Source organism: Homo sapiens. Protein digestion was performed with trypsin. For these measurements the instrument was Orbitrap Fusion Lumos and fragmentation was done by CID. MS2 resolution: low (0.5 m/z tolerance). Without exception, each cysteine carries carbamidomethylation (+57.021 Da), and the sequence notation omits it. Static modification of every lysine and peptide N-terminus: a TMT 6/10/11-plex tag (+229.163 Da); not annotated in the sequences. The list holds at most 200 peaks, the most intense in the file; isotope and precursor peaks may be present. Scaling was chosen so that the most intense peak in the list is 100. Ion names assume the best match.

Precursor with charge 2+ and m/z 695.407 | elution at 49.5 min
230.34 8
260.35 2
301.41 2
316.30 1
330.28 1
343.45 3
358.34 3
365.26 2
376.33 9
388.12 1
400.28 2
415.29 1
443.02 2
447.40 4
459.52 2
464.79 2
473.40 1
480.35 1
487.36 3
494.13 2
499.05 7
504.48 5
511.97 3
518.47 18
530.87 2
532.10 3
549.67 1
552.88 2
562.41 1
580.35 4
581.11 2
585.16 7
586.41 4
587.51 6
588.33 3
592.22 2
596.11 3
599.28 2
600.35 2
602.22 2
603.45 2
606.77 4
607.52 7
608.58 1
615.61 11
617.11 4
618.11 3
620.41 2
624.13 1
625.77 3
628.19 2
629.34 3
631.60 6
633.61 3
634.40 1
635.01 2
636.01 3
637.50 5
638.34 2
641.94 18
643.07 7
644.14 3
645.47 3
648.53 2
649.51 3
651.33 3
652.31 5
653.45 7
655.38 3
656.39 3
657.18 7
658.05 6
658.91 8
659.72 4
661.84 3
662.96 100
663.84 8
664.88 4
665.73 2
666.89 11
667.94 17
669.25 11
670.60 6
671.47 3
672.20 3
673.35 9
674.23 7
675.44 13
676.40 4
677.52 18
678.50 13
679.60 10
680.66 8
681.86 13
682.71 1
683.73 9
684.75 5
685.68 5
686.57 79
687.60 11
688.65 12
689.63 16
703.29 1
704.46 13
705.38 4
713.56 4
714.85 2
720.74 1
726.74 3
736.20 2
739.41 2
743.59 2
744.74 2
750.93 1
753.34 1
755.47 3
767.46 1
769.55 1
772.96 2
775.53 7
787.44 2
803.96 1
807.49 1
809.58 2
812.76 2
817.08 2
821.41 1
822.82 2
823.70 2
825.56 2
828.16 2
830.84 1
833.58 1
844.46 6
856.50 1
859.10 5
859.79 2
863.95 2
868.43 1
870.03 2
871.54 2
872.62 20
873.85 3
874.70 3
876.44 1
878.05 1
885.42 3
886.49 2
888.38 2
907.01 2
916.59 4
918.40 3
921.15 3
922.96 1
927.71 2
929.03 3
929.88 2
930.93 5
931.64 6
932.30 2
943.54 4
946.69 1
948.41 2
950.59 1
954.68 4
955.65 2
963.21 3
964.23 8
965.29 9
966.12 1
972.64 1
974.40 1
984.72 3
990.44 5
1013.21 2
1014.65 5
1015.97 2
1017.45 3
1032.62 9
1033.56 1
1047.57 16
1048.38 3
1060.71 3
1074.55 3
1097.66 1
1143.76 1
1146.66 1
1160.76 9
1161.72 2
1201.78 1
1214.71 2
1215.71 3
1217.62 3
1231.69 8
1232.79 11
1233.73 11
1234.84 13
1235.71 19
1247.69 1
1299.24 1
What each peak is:
376.33 y1 +K
447.40 y2 +A
518.47 y3 +A
704.46 y5 +GE
775.53 y6 +A
1047.57 y9 +GSQ
343.45 b1 +L
487.36 b3 +GS
615.61 b4 +Q
743.59 b6 +AG
872.62 b7 +E
943.54 b8 +A
1014.65 b9 +A
587.51 a4
705.38 y5 M+1
1048.38 y9 M+1
Leading candidate: LGSQAGEAAK
Confidence: almost certain
Alternatives: n/a
Modified residues: only the fixed ones
Chemical formula: C54[13C]8H106N14[15N]2O19
Calculated monoisotopic mass: 1388.8029 Da
Share of listed intensity explained: 13%
Order not shown by the fragments: G2-S3